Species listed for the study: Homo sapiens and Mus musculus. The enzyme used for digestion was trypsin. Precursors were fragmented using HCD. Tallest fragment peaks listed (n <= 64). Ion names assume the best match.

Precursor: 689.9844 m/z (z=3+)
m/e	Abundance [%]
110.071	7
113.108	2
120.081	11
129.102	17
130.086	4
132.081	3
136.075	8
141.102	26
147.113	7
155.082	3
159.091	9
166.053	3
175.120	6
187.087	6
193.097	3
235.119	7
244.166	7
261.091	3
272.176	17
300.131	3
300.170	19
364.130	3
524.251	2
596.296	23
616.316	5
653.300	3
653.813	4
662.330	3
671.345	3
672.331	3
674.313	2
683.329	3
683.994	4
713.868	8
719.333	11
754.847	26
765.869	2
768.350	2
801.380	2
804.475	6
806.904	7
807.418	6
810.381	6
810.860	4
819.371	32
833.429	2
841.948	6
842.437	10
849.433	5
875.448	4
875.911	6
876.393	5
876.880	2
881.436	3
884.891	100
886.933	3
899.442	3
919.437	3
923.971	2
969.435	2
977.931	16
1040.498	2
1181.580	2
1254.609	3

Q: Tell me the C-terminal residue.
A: That is arginine (R).

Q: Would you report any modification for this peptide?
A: No, there is none to report.

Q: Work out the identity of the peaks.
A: 175.120 [y1 +R], 653.300 [y5], 849.433 [y7 +PV], 596.296 [y10++ +GRE], 653.813 [y11++ +D], 719.333 [y12++ +M], 754.847 [y13++ +A], 819.371 [y14++ +E], 884.891 [y15++ +M], 977.931 [y16++ +W], 300.170 [b2 +LW], 810.860 [y14-NH3++], 272.176 [a2], 261.091 [ME internal], 136.075 [immonium Y], 159.091 [immonium W]

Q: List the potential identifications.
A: LWMEAMDGREPVYNSNR
Confidence in the match: very high, 99%